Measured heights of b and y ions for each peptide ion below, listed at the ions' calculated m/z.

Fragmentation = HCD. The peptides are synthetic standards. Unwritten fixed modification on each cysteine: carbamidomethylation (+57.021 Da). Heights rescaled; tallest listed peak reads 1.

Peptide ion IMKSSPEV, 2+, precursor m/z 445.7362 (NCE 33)
118.086:1.00 [y1]
344.182:0.65 [y3]
646.341:0.63 [y6]
777.381:0.62 [y7]
773.386:0.42 [b7]
547.291:0.21 [b5]
431.214:0.17 [y4]
644.344:0.11 [b6]
245.132:0.07 [b2]
460.259:0.07 [b4]
247.129:0.06 [y2]
387.197:0.05 [b7++]
518.246:0.05 [y5]

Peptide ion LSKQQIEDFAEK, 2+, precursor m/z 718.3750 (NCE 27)
618.317:1.00 [y10++]
661.833:0.63 [y11++]
1107.532:0.48 [y9]
494.261:0.38 [y4]
738.330:0.38 [y6]
979.473:0.38 [y8]
851.415:0.33 [y7]
457.277:0.32 [b4]
147.113:0.19 [y1]
609.288:0.18 [y5]
329.218:0.17 [b3]
276.155:0.15 [y2]
942.489:0.15 [b8]
347.193:0.14 [y3]
585.336:0.14 [b5]
698.420:0.14 [b6]
1289.637:0.09 [b11]
1160.595:0.07 [b10]
201.123:0.05 [b2]
827.462:0.05 [b7]
1235.627:0.05 [y10]
554.269:0.03 [y9++]
645.322:0.03 [b11++]
580.801:0.01 [b10++]

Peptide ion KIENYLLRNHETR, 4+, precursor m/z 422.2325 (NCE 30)
463.252:1.00 [y7++]
519.794:0.51 [y8++]
658.347:0.27 [y10++]
276.167:0.24 [y2]
722.868:0.23 [y11++]
405.209:0.16 [y3]
601.325:0.16 [y9++]
519.943:0.12 [y12+++]
406.710:0.11 [y6++]
648.335:0.10 [b5]
485.272:0.08 [b4]
175.119:0.06 [y1]
482.248:0.06 [y11+++]
271.638:0.05 [y4++]
572.827:0.05 [b9++]
401.219:0.04 [y9+++]
641.357:0.03 [b10++]
309.170:0.02 [y7+++]
346.865:0.02 [y8+++]
371.229:0.02 [b3]
515.806:0.02 [b8++]
542.268:0.02 [y4]
656.311:0.02 [y5]
242.186:0.01 [b2]
439.234:0.01 [y10+++]

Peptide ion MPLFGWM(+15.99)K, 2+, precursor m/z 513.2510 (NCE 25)
447.731:1.00 [y7++]
894.454:0.49 [y7]
684.317:0.31 [y5]
797.401:0.28 [y6]
537.249:0.17 [y4]
342.185:0.16 [b3]
229.101:0.08 [b2]
489.253:0.08 [b4]
399.204:0.07 [y6++]
147.113:0.03 [y1]
294.148:0.03 [y2]
480.228:0.02 [y3]
879.389:0.02 [b7]

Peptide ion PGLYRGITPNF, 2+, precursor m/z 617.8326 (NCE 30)
377.182:1.00 [y3]
858.483:0.95 [b8]
166.086:0.48 [y1]
535.293:0.39 [b10++]
757.436:0.36 [b7]
478.272:0.27 [b9++]
1069.579:0.22 [b10]
280.129:0.21 [y2]
429.745:0.20 [b8++]
155.081:0.19 [b2]
955.536:0.16 [b9]
967.500:0.12 [y8]
1137.605:0.12 [y10]
587.330:0.11 [b5]
268.166:0.09 [b3]
1080.584:0.08 [y9]
804.436:0.05 [y7]
379.221:0.04 [b7++]
644.352:0.04 [b6]
431.229:0.02 [b4]

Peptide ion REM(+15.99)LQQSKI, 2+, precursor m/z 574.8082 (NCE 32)
889.420:1.00 [b7]
802.388:0.83 [b6]
674.329:0.73 [b5]
260.197:0.37 [y2]
546.270:0.32 [b4]
347.229:0.20 [y3]
337.668:0.19 [b5++]
433.186:0.15 [b3]
445.213:0.10 [b7++]
401.697:0.08 [b6++]
509.261:0.07 [b8++]
1017.515:0.07 [b8]
132.102:0.05 [y1]
475.287:0.05 [y4]
273.639:0.03 [b4++]
286.151:0.03 [b2]
603.346:0.03 [y5]

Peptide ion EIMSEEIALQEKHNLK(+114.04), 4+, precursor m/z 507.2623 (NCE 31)
718.896:1.00 [y11++]
597.833:0.96 [y9++]
826.934:0.94 [y13++]
654.375:0.57 [y10++]
261.156:0.56 [y1]
562.315:0.43 [y8++]
783.418:0.42 [y12++]
243.134:0.35 [b2]
505.773:0.19 [y7++]
753.437:0.19 [y5]
374.240:0.18 [y2]
882.479:0.18 [y6]
1010.538:0.14 [y7]
625.342:0.13 [y4]
488.283:0.10 [y3]
551.625:0.10 [y13+++]
1194.659:0.09 [y9]
1123.622:0.08 [y8]
441.743:0.06 [y6++]
719.292:0.06 [b6]
374.174:0.05 [b3]
590.249:0.05 [b5]
398.891:0.03 [y9+++]

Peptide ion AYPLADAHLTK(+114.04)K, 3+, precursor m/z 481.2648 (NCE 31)
604.343:1.00 [y10++]
499.275:0.47 [y8++]
555.817:0.47 [y9++]
406.243:0.19 [y6++]
997.543:0.18 [y8]
490.298:0.17 [y3]
603.382:0.16 [y4]
235.108:0.13 [b2]
740.441:0.10 [y5]
926.505:0.08 [y7]
147.113:0.07 [y1]
389.251:0.07 [y2]
463.756:0.06 [y7++]
811.478:0.06 [y6]
1110.627:0.05 [y9]
370.724:0.04 [y5++]

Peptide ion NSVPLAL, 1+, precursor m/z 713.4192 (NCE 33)
413.276:1.00 [y4]
301.151:0.23 [b3]
202.082:0.10 [b2]
203.139:0.09 [y2]
316.223:0.08 [y3]
398.203:0.03 [b4]
512.344:0.03 [y5]
132.102:0.01 [y1]

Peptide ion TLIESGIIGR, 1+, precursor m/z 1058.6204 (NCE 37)
175.119:1.00 [y1]
215.139:0.75 [b2]
602.362:0.66 [y6]
601.319:0.32 [b6]
232.140:0.13 [y2]
457.266:0.12 [b4]
714.403:0.12 [b7]
515.330:0.11 [y5]
345.224:0.10 [y3]
458.309:0.10 [y4]